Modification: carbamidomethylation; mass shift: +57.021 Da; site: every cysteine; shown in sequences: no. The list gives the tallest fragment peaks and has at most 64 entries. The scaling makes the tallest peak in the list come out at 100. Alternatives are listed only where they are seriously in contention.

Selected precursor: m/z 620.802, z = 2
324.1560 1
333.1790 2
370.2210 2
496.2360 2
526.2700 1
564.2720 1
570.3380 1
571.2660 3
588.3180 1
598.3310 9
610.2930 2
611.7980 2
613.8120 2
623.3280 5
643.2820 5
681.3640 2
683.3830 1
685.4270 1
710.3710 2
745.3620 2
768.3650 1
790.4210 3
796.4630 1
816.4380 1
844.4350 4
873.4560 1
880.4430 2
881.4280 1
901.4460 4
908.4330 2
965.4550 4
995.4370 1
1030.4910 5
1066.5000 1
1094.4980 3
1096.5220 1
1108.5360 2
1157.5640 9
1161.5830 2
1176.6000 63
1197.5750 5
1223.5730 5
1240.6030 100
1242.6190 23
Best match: VNRLDM[Oxidation]YGEK (fairly high)
Molecular formula: C52H85N15O18S | Matched intensity: 49% | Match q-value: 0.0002 | Order taken from the database: N2-R3, L4-D5
Identified fragments:
m/z 333.1790: y3
m/z 496.2360: y4
m/z 643.2820: y5
m/z 571.2660: y9^2
m/z 370.2210: b3
m/z 598.3310: b5
m/z 745.3620: b6
m/z 908.4330: b7
m/z 965.4550: b8
m/z 1094.4980: b9
m/z 844.4350: b7-64
m/z 570.3380: a5
m/z 880.4430: a7
m/z 1066.5000: a9
m/z 611.7980: prec-18^2
m/z 1240.6030: prec

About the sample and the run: The sample originates from Mus musculus. The sample: extract: BONCAT-labelled protein enrichment (DBCO beads). The enzyme used for digestion was trypsin. Source instrument: timsTOF Pro.